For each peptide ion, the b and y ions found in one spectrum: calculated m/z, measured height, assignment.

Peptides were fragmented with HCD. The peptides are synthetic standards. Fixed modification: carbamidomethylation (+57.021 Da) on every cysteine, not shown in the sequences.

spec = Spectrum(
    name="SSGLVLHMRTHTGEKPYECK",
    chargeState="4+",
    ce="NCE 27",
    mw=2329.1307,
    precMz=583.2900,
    msms={147.11: (4, "y1"), 175.07: (18, "b2"), 232.09: (4, "b3"), 307.14: (7, "y2"), 345.18: (7, "b4"), 348.65: (7, "y5(2+)"), 546.26: (7, "y13(3+)"), 556.26: (4, "y9(2+)"), 591.94: (18, "y14(3+)"), 629.64: (32, "y15(3+)"), 662.66: (43, "y16(3+)"), 696.30: (7, "y5"), 700.36: (14, "y17(3+)"), 719.36: (100, "y18(3+)"), 748.37: (25, "y19(3+)"), 753.88: (7, "b14(2+)"), 817.93: (4, "b15(2+)"), 818.88: (7, "y13(2+)")}
)

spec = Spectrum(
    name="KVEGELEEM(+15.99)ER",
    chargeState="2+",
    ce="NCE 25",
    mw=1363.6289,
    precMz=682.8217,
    msms={175.12: (11, "y1"), 228.17: (34, "b2"), 304.16: (3, "y2"), 357.21: (32, "b3"), 414.23: (3, "b4"), 451.20: (9, "y3"), 543.28: (18, "b5"), 580.24: (20, "y4"), 618.77: (12, "y10(2+)"), 656.36: (13, "b6"), 709.28: (28, "y5"), 785.40: (13, "b7"), 822.37: (28, "y6"), 914.45: (9, "b8"), 951.41: (10, "y7"), 1008.43: (60, "y8"), 1137.47: (100, "y9"), 1190.52: (4, "b10"), 1236.54: (40, "y10")}
)

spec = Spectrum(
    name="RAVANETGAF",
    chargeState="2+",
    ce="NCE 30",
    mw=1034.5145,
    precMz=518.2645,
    msms={166.09: (100, "y1"), 237.12: (12, "y2"), 321.17: (5, "b6(2+)"), 327.21: (5, "b3"), 395.19: (3, "y4"), 400.21: (4, "b8(2+)"), 435.73: (4, "b9(2+)"), 512.29: (12, "b5"), 641.34: (20, "b6"), 742.38: (13, "b7"), 799.41: (51, "b8"), 870.44: (48, "b9")}
)

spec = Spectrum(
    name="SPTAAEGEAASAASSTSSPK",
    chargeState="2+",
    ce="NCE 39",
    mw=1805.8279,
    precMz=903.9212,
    msms={147.11: (19, "y1"), 185.09: (56, "b2"), 244.17: (100, "y2"), 286.14: (46, "b3"), 331.20: (41, "y3"), 357.18: (47, "b4"), 418.23: (26, "y4"), 428.21: (28, "b5"), 519.28: (29, "y5"), 557.26: (12, "b6"), 606.31: (30, "y6"), 614.28: (5, "b7"), 693.34: (36, "y7"), 743.32: (6, "b8"), 764.38: (27, "y8"), 814.36: (4, "b9"), 835.42: (20, "y9"), 885.39: (2, "b10"), 922.45: (32, "y10"), 972.43: (2, "b11"), 993.48: (25, "y11"), 1064.52: (21, "y12"), 1193.56: (6, "y13"), 1250.59: (22, "y14"), 1379.63: (8, "y15"), 1450.67: (7, "y16"), 1521.70: (4, "y17")}
)

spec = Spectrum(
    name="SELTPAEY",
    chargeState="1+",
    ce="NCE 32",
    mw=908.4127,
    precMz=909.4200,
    msms={182.08: (5, "y1"), 217.08: (36, "b2"), 311.12: (14, "y2"), 330.17: (22, "b3"), 382.16: (9, "y3"), 431.21: (19, "b4"), 479.21: (100, "y4"), 580.26: (9, "y5"), 599.30: (3, "b6"), 728.35: (2, "b7")}
)

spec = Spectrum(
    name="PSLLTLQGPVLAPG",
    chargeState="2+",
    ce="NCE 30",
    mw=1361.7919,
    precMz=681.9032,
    msms={173.09: (100, "y2"), 244.13: (10, "y3"), 298.18: (3, "b3"), 411.26: (7, "b4"), 512.31: (5, "b5"), 610.36: (1, "y7"), 625.39: (4, "b6"), 753.45: (10, "b7"), 810.47: (8, "b8"), 1006.59: (15, "b10"), 1119.68: (5, "b11"), 1190.71: (8, "b12")}
)

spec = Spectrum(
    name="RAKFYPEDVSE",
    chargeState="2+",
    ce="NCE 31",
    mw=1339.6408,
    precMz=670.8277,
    msms={148.06: (16, "y1"), 228.15: (1, "b2"), 235.09: (58, "y2"), 334.16: (3, "y3"), 356.24: (6, "b3"), 382.22: (3, "b6(2+)"), 446.74: (20, "b7(2+)"), 503.31: (9, "b4"), 504.25: (100, "b8(2+)"), 553.79: (56, "b9(2+)"), 597.30: (22, "b10(2+)"), 666.37: (52, "b5"), 675.28: (21, "y6"), 763.42: (3, "b6"), 838.35: (4, "y7"), 892.47: (13, "b7"), 1007.49: (40, "b8"), 1106.56: (18, "b9"), 1193.59: (3, "b10")}
)

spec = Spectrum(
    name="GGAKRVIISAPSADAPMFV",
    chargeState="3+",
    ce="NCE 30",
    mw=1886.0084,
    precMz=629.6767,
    msms={118.09: (10, "y1"), 265.15: (42, "y2"), 396.20: (3, "y3"), 477.30: (4, "b10(2+)"), 493.25: (9, "y4"), 525.82: (3, "b11(2+)"), 569.35: (5, "b6"), 604.86: (6, "b13(2+)"), 662.37: (55, "b14(2+)"), 682.44: (3, "b7"), 697.89: (100, "b15(2+)"), 746.42: (19, "b16(2+)"), 795.52: (5, "b8"), 811.94: (26, "b17(2+)"), 882.55: (2, "b9"), 885.47: (3, "b18(2+)"), 886.99: (2, "y17(2+)"), 953.59: (13, "b10"), 1323.74: (1, "b14"), 1394.78: (5, "b15")}
)

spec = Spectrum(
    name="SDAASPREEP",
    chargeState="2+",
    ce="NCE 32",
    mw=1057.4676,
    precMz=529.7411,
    msms={203.07: (19, "b2"), 274.10: (36, "b3"), 314.16: (22, "y5(2+)"), 345.14: (22, "b4"), 357.67: (10, "y6(2+)"), 432.17: (9, "b5"), 627.31: (100, "y5"), 714.34: (77, "y6"), 785.38: (50, "y7"), 856.42: (18, "y8")}
)

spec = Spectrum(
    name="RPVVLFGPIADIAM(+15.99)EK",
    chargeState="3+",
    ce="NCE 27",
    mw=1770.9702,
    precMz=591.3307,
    msms={147.11: (2, "y1"), 276.16: (2, "y2"), 283.19: (2, "b5(2+)"), 353.23: (1, "b3"), 356.73: (4, "b6(2+)"), 385.24: (21, "b7(2+)"), 423.19: (7, "y3"), 433.77: (19, "b8(2+)"), 452.30: (12, "b4"), 490.31: (7, "b9(2+)"), 494.23: (22, "y4"), 502.26: (44, "y9(2+)"), 525.83: (4, "b10(2+)"), 530.77: (10, "y10(2+)"), 565.38: (31, "b5"), 583.34: (6, "b11(2+)"), 604.30: (2, "y11(2+)"), 607.31: (15, "y5"), 712.45: (29, "b6"), 722.34: (43, "y6"), 769.47: (100, "b7"), 793.38: (65, "y7"), 906.46: (14, "y8"), 979.61: (7, "b9"), 1003.51: (11, "y9"), 1060.53: (7, "y10"), 1165.67: (5, "b11"), 1207.60: (1, "y11")}
)

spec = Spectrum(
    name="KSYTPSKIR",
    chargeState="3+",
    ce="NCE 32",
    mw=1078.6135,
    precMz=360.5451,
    msms={175.12: (48, "y1"), 216.13: (6, "b2"), 252.17: (2, "y4(2+)"), 288.20: (24, "y2"), 300.70: (29, "y5(2+)"), 351.22: (11, "y6(2+)"), 379.20: (3, "b3"), 396.72: (5, "b7(2+)"), 416.30: (29, "y3"), 476.27: (2, "y8(2+)"), 480.25: (5, "b4"), 503.33: (55, "y4"), 600.38: (100, "y5"), 701.43: (22, "y6")}
)

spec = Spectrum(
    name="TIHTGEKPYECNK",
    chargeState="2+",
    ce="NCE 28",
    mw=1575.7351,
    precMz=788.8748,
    msms={261.16: (9, "y2"), 352.20: (33, "b3"), 421.19: (9, "y3"), 453.25: (9, "b4"), 550.23: (5, "y4"), 639.31: (8, "b6"), 658.80: (6, "b11(2+)"), 681.81: (100, "y11(2+)"), 715.82: (5, "b12(2+)"), 810.35: (26, "y6"), 938.44: (12, "y7"), 1124.50: (23, "y9"), 1156.56: (6, "b10"), 1225.55: (33, "y10"), 1316.59: (7, "b11")}
)